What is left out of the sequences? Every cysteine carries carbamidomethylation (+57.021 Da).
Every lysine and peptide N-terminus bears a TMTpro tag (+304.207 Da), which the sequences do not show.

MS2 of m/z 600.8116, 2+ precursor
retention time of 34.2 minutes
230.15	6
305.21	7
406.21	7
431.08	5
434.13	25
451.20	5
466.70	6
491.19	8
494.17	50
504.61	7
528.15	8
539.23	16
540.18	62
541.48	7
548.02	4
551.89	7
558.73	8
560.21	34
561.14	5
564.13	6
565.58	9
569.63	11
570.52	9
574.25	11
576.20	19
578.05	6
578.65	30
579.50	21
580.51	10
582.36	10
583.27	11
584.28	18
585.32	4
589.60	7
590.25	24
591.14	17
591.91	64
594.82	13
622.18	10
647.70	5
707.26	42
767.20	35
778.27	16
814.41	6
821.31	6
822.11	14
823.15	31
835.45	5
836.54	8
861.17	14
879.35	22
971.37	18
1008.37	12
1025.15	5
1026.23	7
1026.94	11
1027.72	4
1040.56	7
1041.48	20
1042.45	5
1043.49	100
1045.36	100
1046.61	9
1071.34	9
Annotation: y4 494.17 | y7 +GSE 767.20 | b1 +E 434.13 | b2 +G 491.19 | b4 +SE 707.26 | b5 +A 778.27 | b6 +T 879.35 | b3-H2O 560.21 | b7-H2O 1008.37 | p-H2O 2+ 591.91 | b3-H2O iso1 561.14
Candidate sequences:
1) EGSEATFR (confidence 99%)
Mods: only the fixed ones | Elemental formula: C45[13C]7H82N12[15N]2O18 | Error: -1.7 ppm | Share of listed intensity explained: 29% | Backbone bonds with an ion: 5 of 7 | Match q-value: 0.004 | Protein: Obscurin (OBSCN, Q5VST9) | Organism: Homo sapiens | Neutral mass: 1199.609 Da | Residues whose order the peaks leave open: S3-E4, F7-R8

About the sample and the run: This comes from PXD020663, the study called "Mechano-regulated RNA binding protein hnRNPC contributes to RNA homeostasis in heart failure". This sample is of Homo sapiens origin. enzyme=trypsin. Mass spectrometer: Orbitrap Fusion Lumos. Fragmentation method: CID. MS2 resolution: low (0.5 m/z tolerance).